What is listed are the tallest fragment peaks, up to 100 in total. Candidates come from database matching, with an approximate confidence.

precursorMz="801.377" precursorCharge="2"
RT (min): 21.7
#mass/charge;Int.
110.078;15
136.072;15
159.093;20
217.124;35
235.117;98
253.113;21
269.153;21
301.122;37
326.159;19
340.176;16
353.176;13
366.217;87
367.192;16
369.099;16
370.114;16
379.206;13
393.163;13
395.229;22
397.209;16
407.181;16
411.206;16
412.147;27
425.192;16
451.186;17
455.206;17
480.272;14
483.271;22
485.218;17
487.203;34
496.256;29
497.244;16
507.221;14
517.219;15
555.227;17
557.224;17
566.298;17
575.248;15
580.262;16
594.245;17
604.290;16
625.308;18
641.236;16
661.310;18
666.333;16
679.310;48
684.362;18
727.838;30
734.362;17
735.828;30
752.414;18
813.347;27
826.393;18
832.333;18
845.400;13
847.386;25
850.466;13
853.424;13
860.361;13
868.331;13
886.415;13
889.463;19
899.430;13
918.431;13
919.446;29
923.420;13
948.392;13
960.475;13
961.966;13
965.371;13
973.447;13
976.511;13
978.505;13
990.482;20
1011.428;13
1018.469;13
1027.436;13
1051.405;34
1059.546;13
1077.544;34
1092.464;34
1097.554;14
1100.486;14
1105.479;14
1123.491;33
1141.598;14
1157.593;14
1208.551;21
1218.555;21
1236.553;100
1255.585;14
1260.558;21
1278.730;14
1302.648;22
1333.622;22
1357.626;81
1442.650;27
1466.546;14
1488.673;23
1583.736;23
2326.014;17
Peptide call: [-17.0265]-QGDQLSTHTDGIPHL
Est. probability: 90%
Competing matches: none
Monoisotopic mass: 1600.7481 Da
Explained intensity: 27%
Protein match: Lymphotoxin-alpha (LTA, P01374)
Position in protein: 177-191
Protein's organism: Homo sapiens
Order not shown by the fragments: Q1-Q4, T9-G11
Assigned peaks:
269.153: y2
366.217: y3
752.414: y7
889.463: y8
990.482: y9
1077.544: y10
412.147: b4
1123.491: b11
1236.553: b12
1333.622: b13
735.828: b14^2
734.362: y7-H2O
1059.546: y10-H2O
507.221: b5-H2O
594.245: b6-H2O
832.333: b8-H2O
1105.479: b11-H2O
1218.555: b12-H2O
1208.551: a12
301.122: GDQ internal

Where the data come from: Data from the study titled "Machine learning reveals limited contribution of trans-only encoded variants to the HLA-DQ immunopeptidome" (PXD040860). In terms of species, the sample is from Homo sapiens. Conditions of this sample: run type: fraction series; strain: IHW09093; material: HLA-homozygous B lymphoblastoid cells; medium: RPMI with 15% fetal bovine serum and sodium pyruvate; extract: HLA-DQ-bound peptides (SPVL3 antibody affinity eluate); fraction: RP-HPLC fraction 21. There was no protease digestion in this experiment. Instrument used: TripleTOF 5600.